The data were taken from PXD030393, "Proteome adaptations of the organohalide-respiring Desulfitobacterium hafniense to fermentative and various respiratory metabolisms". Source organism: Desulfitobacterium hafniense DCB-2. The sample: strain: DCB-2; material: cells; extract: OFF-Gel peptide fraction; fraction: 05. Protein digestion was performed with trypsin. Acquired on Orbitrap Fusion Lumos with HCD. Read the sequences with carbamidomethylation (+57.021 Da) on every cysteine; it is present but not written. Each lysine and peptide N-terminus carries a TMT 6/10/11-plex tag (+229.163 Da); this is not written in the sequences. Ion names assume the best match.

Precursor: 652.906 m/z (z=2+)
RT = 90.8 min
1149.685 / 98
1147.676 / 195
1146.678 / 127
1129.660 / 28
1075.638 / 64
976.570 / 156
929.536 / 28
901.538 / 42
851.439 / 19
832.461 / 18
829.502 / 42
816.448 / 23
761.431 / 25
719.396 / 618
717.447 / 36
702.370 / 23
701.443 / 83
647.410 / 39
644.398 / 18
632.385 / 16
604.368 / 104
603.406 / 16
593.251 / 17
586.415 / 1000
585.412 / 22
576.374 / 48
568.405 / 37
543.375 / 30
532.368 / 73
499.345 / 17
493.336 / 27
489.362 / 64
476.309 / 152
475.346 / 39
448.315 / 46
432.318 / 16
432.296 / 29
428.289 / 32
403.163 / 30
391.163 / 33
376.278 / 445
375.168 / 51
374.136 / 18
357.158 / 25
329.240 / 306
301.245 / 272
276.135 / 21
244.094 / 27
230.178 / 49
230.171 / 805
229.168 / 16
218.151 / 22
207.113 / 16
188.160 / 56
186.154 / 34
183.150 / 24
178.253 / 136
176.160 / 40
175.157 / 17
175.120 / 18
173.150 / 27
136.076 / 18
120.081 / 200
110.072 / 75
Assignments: 376.278 y1 +K, 489.362 y2 +L, 586.415 y3 +P, 701.443 y4 +D, 829.502 y5 +Q, 976.570 y6 +F, 329.240 b1 +V, 476.309 b2 +F, 604.368 b3 +Q, 719.396 b4 +D, 816.448 b5 +P, 929.536 b6 +L, 568.405 y3-H2O, 702.370 b4-NH3, 301.245 a1, 448.315 a2, 576.374 a3, 901.538 a6, 644.398 precursor-NH3^2, 244.094 int(QD), 276.135 int(FQ), 391.163 int(FQD), 120.081 imm(F), 230.171 tag ion
Top candidate: VFQDPLK [very strong]
Mods: only the fixed ones
Calculated monoisotopic mass: 1303.7906 Da
Matched intensity: 74%
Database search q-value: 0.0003
Measured neutral mass: 1303.797 Da
Order not fixed by the main ion series: none